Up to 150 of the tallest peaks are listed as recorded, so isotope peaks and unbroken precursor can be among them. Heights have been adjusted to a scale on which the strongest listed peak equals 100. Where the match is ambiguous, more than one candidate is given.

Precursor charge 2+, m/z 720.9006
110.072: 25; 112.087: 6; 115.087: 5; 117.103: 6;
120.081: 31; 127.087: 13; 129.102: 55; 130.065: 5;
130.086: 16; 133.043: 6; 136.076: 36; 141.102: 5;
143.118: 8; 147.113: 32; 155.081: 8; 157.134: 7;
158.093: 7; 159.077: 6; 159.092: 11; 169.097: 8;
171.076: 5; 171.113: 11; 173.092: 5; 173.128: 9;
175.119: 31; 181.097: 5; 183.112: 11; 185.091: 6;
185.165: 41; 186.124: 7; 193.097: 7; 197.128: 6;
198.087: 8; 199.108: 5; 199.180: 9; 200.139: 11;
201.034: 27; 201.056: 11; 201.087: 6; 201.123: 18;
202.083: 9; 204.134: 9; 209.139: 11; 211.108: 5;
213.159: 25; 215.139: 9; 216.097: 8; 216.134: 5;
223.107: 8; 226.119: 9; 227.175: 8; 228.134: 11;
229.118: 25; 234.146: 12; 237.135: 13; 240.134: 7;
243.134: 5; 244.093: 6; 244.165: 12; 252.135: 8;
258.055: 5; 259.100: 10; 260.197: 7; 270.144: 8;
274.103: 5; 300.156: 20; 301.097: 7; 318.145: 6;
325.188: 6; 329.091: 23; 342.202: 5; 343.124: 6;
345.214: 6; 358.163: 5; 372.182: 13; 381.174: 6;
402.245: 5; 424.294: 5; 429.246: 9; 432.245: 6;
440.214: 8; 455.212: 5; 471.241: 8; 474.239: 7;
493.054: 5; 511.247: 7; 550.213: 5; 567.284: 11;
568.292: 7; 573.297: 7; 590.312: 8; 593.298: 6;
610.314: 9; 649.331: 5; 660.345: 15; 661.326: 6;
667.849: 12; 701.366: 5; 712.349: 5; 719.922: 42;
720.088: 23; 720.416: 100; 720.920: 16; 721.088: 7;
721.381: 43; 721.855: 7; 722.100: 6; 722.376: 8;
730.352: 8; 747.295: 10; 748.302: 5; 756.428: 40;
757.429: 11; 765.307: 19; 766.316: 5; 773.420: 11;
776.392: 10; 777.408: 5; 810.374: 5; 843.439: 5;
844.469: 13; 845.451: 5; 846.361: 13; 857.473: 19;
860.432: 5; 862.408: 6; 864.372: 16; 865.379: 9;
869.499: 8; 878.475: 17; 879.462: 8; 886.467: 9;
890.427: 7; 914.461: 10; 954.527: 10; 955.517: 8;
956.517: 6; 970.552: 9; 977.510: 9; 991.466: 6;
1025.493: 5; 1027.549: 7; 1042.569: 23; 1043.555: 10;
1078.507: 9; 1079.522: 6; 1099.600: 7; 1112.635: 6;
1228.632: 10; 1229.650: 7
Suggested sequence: IVEELTPQVDAVK
Confidence in the match: high, 99%
Monoisotopic mass: 1439.7872 Da
Precursor error: -0.4 ppm
Bond coverage: 7 of 12
Protein match: Uncharacterized protein (GEV33_011559, A0A8J6HBW1)
Precursor neutral mass: 1439.787 Da
Fragment matches: 129.102 (y1-H2O) | 130.086 (y1-NH3) | 147.113 (y1) | 185.165 (a2) | 213.159 (b2) | 342.202 (b3) | 429.246 (y8 2+) | 432.245 (y4) | 471.241 (b4) | 756.428 (y7) | 757.429 (y7 iso1) | 857.473 (y8) | 970.552 (y9) | 1099.600 (y10) | 1228.632 (y11)

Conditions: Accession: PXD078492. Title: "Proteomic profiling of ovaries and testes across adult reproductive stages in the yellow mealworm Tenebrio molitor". Sample origin: Tenebrio molitor. The sample: material: ovary; time: 1 days post-eclosion. For digestion, trypsin was used. Instrument used: Q Exactive HF. Fragmentation used: HCD.